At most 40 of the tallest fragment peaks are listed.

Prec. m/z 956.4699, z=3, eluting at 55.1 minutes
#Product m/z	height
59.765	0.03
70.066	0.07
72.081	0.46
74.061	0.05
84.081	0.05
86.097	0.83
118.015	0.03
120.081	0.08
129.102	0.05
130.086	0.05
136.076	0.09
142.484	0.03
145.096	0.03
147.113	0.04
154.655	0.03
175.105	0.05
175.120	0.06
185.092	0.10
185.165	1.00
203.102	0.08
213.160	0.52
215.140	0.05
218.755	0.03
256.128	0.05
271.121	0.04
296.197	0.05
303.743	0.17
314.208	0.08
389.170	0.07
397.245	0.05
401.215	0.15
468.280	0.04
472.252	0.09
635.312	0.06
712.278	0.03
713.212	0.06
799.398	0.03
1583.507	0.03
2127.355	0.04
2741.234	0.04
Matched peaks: y1 at 175.12 | y3 at 401.22 | y4 at 472.25 | y5 at 635.31 | b2 at 213.16 | b3 at 314.21 | b3-H2O at 296.20 | b4-H2O at 397.25 | b5-H2O at 468.28 | a2 at 185.17 | int(TT-H2O) at 185.09 | int(TT) at 203.10 | int(IT) at 215.14 | int(TTAD) at 389.17 | immonium P at 70.07 | immonium V at 72.08 | immonium T at 74.06 | immonium L/I at 86.10 | immonium F at 120.08 | immonium Y at 136.08
ID: VITTADISRPGLEM(ox)TGYFTYYAPER
P(correct): 0.90
Mods: oxidation on M14
Calculated mass: 2866.3847 Da
Error: +1.1 ppm
Share of listed intensity explained: 82%
Backbone bonds with an ion: 6 of 24
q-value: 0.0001
Protein: HPr kinase/phosphorylase (hprK, A0A3F3H8E9)
Residues: 29-53

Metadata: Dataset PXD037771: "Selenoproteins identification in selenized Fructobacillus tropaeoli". The biological source of the sample is Fructobacillus tropaeoli. The study examines how the lactic acid bacterium Fructobacillus tropaeoli CRL 2034 makes selenoproteins. Cells were grown with 0 or 5 ppm selenium, and their cell-free extracts were separated by size-exclusion chromatography with selenium detection by ICP-MS. The main selenium peak was then digested and analysed by shotgun proteomics. The sample: strain: CRL 2034; material: cell-free extract; medium: MRSf; time: 24 h growth; extract: size-exclusion chromatography selenium peak fraction, trypsin digest. The digest was prepared with trypsin. Spectra from Q Exactive HF, fragmentation method HCD.